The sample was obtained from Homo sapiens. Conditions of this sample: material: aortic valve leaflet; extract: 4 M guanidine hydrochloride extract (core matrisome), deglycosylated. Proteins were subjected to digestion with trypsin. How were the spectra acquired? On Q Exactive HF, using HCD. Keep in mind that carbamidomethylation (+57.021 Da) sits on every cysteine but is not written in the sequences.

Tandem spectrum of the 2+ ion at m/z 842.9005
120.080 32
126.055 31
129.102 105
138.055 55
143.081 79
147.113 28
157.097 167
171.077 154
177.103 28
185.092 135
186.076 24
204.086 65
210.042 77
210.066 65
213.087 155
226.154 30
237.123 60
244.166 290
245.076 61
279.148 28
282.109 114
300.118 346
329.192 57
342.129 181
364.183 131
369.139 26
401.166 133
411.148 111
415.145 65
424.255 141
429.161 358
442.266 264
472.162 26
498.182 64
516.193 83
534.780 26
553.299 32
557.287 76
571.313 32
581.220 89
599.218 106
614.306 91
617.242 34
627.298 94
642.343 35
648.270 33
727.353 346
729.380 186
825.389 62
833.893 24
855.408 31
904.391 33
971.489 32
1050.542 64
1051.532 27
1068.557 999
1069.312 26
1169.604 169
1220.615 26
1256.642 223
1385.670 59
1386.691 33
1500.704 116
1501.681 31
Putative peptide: SPDESTPELSAEPTPK, probability 99%
Modifications: none
Molecular formula: C71H113N17O30
Theoretical neutral mass: 1683.7839 Da
Explained intensity: 71%
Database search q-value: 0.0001
From protein: Proteoglycan 4 (PRG4, Q92954)
Residues whose order the peaks leave open: S1-P2, P7-L9, P13-T14
Peak identities:
* 1068.557 = y10
* 429.161 = b4
* 300.118 = b3
* 244.166 = y2
* 442.266 = y4
* 1256.642 = y12
* 729.380 = y7
* 342.129 = PDE internal
* 1169.604 = y11
* 157.097 = a2
* 213.087 = PD internal
* 424.255 = y4-H2O
* 185.092 = b2
* 401.166 = a4
* 1500.704 = y14
* 282.109 = b3-H2O
* 411.148 = b4-H2O
* 129.102 = y1-H2O
* 627.298 = PELSAE internal
* 516.193 = b5
* 1050.542 = y10-H2O
* 498.182 = b5-H2O
* 245.076 = DE internal
* 1385.670 = y13
* 642.343 = y6
* 617.242 = b6
* 553.299 = y5-H2O
* 571.313 = y5
* 226.154 = y2-H2O
* 147.113 = y1
* 1051.532 = y10-NH3
* 534.780 = y10 2+
* 833.893 = precursor-H2O 2+